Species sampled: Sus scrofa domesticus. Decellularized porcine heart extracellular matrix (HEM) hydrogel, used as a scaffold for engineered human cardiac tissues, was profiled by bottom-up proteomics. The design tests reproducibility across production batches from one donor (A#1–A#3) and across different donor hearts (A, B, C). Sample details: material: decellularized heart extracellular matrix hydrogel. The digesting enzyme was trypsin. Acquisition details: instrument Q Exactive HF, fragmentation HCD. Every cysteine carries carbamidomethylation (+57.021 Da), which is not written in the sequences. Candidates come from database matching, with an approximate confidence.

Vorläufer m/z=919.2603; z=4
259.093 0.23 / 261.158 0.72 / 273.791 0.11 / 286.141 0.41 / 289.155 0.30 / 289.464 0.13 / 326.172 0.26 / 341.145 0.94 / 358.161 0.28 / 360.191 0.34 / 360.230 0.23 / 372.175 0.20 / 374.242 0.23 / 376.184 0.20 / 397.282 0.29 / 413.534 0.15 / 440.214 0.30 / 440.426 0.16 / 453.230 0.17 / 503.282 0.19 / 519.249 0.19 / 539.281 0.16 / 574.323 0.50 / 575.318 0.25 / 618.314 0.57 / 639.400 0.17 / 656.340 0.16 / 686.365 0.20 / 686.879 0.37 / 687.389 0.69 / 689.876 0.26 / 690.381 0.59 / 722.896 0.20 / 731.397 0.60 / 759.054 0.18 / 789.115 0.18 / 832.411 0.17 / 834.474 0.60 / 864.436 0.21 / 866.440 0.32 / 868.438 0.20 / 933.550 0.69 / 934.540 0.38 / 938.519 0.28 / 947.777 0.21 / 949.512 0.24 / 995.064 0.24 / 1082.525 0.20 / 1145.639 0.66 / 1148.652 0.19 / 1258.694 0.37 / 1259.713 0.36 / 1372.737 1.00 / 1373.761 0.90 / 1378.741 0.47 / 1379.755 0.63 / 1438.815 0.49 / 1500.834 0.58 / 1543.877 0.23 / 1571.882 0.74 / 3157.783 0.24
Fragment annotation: 374.242 y3 +LNK, 503.282 y4 +E, 574.323 y5 +A, 834.474 y7 +FL, 933.550 y8 +V, 1372.737 y13, 686.879 y13(2+), 949.512 y26(3+), 261.158 b2 +LF, 360.230 b3 +V, 618.314 b5 +EE, 731.397 b6 +I, 1438.815 b12, 938.519 b16(2+), 995.064 b17(2+) +I, 286.141 internal ADV, 326.172 internal PVE, 341.145 internal PQD, 358.161 internal VEE, 372.175 internal EEI, 440.214 internal PGADV, 539.281 internal PGADVV
Match: LFVEEIPVEIIRPPQDILEAPGADVVFLAELNK
Certainty: high
Modified residues: none
Elemental formula: C171H273N39O50
Calculated monoisotopic mass: 3673.0019 Da
Intensity explained: 44%
Backbone bonds with an ion: 14 of 32
Observed mass: 3673.012 Da
Stretches of unproven order: L1-F2, V8-R12, P13-D16, L18-A20, P21-V25, F27-L28, L31-K33